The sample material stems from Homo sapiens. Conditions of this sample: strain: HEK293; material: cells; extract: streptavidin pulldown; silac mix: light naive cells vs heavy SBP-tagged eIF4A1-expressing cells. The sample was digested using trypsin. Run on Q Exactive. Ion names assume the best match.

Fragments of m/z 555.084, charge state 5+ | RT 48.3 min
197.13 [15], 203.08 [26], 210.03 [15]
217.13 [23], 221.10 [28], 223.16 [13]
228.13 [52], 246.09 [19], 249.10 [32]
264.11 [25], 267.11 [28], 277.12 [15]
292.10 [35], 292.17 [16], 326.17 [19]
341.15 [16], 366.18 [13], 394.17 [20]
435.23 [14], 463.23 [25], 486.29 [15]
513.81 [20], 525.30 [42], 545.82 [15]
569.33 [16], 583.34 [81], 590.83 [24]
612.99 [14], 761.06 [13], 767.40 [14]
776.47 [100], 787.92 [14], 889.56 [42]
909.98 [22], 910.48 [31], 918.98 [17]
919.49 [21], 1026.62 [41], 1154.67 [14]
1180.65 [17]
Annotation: 486.29 is y4 | 583.34 is y5 | 292.17 is y5++ | 776.47 is y7 | 889.56 is y8 | 1026.62 is y9 | 513.81 is y9++ | 1154.67 is y10 | 228.13 is b3 | 569.33 is y10-NH3++ | 326.17 is int(PVE) | 366.18 is int(VEH) | 463.23 is int(PVEH)
Peptide candidates: {"GVAM(ox)NPVEHPFGGGNHQHIGK(+8)PSTIR(+10)": 0.65, "GVAMNPVEHPFGGGNH(ox)QHIGK(+8)PSTIR(+10)": 0.15, "GVAMNPVEHP(ox)FGGGNHQHIGK(+8)PSTIR(+10)": 0.10}
Taxon: Homo sapiens; Neutral mass: 2770.384 Da